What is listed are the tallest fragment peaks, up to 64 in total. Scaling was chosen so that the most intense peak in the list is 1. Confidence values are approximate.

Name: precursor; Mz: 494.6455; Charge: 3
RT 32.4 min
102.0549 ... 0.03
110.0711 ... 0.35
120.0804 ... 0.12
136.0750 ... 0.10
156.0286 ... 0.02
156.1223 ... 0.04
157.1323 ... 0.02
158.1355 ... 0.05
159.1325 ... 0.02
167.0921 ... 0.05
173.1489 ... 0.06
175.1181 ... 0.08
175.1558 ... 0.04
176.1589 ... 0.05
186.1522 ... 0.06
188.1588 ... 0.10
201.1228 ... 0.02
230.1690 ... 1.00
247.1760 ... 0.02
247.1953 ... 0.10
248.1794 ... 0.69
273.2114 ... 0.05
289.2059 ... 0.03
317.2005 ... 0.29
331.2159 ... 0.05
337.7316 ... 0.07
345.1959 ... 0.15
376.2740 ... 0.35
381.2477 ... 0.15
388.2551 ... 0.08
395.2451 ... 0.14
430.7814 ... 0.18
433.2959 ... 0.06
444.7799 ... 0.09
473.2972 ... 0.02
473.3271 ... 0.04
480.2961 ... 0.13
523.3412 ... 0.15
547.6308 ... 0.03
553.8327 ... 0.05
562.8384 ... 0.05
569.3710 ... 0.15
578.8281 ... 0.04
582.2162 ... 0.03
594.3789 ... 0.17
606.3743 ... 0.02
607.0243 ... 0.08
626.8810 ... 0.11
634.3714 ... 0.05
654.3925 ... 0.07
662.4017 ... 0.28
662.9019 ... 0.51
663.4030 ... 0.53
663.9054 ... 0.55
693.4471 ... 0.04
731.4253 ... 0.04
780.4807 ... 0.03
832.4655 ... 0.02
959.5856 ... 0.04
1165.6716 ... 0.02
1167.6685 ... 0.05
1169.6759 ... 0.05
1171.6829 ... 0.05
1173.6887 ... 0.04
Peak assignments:
  120.0804 imm. F
  230.1690 whole tag
  317.2005 a1
  345.1959 b1
  376.2740 y1
  395.2451 b3^2
  444.7799 b4^2
  480.2961 b5^2
  523.3412 y2
  553.8327 b6^2
  569.3710 y6^2
  594.3789 y3
  693.4471 y4
  780.4807 y5
  959.5856 b5
Peptide: (tmt)-DK(tmt)SVAFK(tmt)
Chance of being right: 0.99
Also possible: none
Mods: a TMT 6/10/11-plex tag on the N-terminus, a TMT 6/10/11-plex tag on K2 and a TMT 6/10/11-plex tag on K7; Chemical formula: C60[13C]12H119N12[15N]3O17; Monoisotopic mass: 1480.9222 Da; Precursor mass error: -5.1 ppm; Backbone bonds with an ion: 6 of 6; Measured neutral mass: 1480.915 Da

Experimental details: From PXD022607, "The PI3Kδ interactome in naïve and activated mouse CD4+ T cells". Source species: Mus musculus. The sample: material: CD4+ T cell blasts; extract: streptavidin affinity purification; mixed: p110δ-AviTag vs control pull-down, unstimulated vs TCR-stimulated. The protease here was trypsin. Fragmentation was carried out by HCD, with Q Exactive Plus as the instrument.